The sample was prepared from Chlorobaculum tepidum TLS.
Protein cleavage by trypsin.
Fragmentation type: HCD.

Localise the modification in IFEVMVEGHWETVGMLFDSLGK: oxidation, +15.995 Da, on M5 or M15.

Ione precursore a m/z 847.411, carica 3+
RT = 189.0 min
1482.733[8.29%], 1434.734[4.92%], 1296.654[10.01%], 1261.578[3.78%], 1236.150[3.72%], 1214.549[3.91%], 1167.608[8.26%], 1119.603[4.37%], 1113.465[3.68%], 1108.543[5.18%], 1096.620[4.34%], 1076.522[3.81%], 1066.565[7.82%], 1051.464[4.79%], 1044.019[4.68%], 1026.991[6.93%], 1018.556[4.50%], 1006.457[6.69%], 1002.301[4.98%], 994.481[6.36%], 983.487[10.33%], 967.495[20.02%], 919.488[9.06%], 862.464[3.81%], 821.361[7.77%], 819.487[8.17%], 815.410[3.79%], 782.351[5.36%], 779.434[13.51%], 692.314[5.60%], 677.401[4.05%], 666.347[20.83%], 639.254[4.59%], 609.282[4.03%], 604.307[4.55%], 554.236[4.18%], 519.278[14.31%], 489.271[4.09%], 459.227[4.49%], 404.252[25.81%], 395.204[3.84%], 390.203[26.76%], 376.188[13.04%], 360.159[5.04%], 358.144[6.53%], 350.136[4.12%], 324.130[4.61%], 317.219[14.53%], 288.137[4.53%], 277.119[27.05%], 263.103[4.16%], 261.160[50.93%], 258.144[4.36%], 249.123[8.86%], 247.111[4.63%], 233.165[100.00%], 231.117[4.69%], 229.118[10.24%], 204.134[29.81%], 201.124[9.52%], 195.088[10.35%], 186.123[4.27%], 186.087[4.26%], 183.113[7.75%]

Modification at M5 explains y9 at 967.495, y12 at 1296.654 and y13 at 1482.733; modification at M15 does not. The peptide is IFEVM(+15.99)VEGHWETVGMLFDSLGK, with the modification on M5.

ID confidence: 99%
Fragment annotation:
y2 204.13
y3 317.22
y4 404.25
y5 519.28
y6 666.35
y7 779.43
y9 967.50
y10 1066.57
y11 1167.61
y12 1296.65
y13 1482.73
b2 261.16
b3 390.20
b4 489.27
y2-H2O 186.12
a2 233.17
int TV-H2O 183.11
int GH 195.09
int TV 201.12
int EV 229.12
int VM(+15.99) 247.11
int FE-CO 249.12
int TVG 258.14
int FD 263.10
int FE 277.12
int VGM 288.14
int EGH 324.13
int FDS 350.14
int FEV 376.19
int HWET 554.24